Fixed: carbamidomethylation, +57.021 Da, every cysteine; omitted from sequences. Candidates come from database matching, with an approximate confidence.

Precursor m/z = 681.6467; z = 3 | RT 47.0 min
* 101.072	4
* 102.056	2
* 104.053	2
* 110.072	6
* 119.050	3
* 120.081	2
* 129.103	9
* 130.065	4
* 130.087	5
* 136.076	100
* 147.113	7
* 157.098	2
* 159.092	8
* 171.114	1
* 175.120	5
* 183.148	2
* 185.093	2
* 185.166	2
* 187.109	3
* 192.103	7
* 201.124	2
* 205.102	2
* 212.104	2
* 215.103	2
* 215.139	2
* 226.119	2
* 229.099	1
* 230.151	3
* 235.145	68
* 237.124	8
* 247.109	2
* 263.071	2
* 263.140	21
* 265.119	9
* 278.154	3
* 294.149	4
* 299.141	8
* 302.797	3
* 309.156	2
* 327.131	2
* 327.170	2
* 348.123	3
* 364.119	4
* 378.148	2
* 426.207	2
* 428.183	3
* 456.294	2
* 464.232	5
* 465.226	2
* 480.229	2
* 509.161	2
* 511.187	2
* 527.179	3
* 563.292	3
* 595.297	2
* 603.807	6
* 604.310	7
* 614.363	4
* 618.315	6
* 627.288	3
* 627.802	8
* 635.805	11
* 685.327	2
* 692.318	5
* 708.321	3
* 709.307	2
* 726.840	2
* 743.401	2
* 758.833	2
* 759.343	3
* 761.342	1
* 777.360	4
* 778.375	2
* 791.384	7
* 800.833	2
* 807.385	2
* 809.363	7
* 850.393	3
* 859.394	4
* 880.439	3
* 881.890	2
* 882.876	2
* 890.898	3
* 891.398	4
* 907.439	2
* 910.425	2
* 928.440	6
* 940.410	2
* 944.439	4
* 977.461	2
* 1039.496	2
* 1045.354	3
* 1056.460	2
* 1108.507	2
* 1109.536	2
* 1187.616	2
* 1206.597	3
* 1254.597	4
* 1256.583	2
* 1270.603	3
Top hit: VYYTM(+15.99)DPTQHVNNWMK
Certainty: 99%
Alternatives: none found
PTMs: oxidation on M5 | Formula: C91H131N23O27S2 | Calculated mass: 2041.9026 Da | Mass error: +7.7 ppm | Share of listed intensity explained: 65% | Bond coverage: 11 of 15 | Observed mass: 2041.918 Da | Order not shown by the fragments: V1-Y2, P7-Q9
Interpreted peaks: imm. Y 136.08, a2 235.15, b2 263.14, y1-18 129.10, int(YT) 265.12, int(YT-28) 237.12, y10^2 627.80, imm. W 159.09, y1 147.11, y6 791.38, y13^2 809.36, y7 928.44, imm. H 110.07, y1-17 130.09, y5 692.32, y3 464.23, y14^2 M+1 891.40, y10 1254.60, imm. Q 101.07, y13-64^2 777.36, int(TM(+15.99)D) 364.12, int(PTQHV) 563.29, y2 278.15, int(YTM(+15.99)D) 527.18, int(YYT) 428.18, y14^2 890.90, int(YT-18) 247.11, y11^2 685.33, y12-64^2 726.84, imm. M 104.05, y12^2 758.83, b3 426.21, y14-18^2 881.89, int(M(+15.99)D) 263.07, y8-17 1039.50, y13-17^2 800.83, b15-17^2 940.41

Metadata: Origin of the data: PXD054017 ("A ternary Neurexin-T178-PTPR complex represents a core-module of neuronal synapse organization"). The study's record names Mus musculus and Rattus norvegicus. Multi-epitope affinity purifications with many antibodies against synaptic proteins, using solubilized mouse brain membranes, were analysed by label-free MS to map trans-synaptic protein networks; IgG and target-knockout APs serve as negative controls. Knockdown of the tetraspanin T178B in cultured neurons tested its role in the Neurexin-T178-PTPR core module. Digest: trypsin. MS/MS fragmentation: HCD.